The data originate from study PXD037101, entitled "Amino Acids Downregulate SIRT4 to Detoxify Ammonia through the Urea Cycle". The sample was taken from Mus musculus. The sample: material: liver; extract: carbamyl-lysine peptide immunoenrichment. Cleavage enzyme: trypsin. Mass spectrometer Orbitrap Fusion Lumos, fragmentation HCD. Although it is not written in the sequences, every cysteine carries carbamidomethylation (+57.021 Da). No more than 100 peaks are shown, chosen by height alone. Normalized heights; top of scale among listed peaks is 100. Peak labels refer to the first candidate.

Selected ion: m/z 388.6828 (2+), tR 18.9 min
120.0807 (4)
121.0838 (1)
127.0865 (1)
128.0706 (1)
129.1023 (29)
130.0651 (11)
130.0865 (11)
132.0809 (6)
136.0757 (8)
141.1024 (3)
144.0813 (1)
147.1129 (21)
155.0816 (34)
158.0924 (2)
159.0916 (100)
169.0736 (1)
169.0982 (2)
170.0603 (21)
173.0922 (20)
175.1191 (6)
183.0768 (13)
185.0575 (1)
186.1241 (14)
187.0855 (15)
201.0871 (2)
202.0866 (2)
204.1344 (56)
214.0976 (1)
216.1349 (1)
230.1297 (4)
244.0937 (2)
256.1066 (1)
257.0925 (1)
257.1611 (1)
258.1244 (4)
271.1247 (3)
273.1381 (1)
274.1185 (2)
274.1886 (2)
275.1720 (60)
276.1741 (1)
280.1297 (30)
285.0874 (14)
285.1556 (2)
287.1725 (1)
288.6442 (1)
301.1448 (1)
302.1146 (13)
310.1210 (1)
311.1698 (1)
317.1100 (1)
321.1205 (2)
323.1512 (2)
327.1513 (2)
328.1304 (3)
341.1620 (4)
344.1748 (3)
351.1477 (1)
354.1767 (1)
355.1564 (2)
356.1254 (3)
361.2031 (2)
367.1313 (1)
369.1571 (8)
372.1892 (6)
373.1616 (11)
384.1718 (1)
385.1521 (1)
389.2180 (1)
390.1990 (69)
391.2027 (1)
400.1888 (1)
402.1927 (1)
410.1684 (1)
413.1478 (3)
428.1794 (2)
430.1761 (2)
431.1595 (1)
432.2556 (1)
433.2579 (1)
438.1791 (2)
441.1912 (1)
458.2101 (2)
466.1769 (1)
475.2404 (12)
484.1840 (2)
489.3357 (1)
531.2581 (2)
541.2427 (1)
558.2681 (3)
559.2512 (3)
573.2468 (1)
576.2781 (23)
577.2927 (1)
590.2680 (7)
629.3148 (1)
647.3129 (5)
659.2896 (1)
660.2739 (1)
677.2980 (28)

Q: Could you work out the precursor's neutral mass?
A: It comes to 775.351 Da, via (m/z − 1.00728) × 2.

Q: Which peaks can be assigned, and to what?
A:
147.1129	y1 +K
204.1344	y2 +G
275.1720	y3 +A
576.2781	y5 +WD
288.6442	y5(2+)
647.3129	y6 +A
201.0871	b2 +EA
129.1023	y1-18
130.0865	y1-17
186.1241	y2-18
257.1611	y3-18
372.1892	y4-18
558.2681	y5-18
559.2512	y5-17
280.1297	y5-17(2+)
183.0768	b2-18
369.1571	b3-18
484.1840	b4-18
173.0922	a2
230.1297	AW-28 internal
244.0937	DAG internal
258.1244	AW internal
274.1185	WD-28 internal
302.1146	WD internal
159.0916	imm(W)
276.1741	y3 isotope

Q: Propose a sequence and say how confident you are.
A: EAWDAGK (confidence 0.98)

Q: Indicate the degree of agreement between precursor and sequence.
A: Theory gives m/z 388.6823; the error is then +1.3 ppm.

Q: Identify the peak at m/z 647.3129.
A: At m/z 647.3129: y6, corresponding to the last 6 residues (AWDAGK), charge 1+.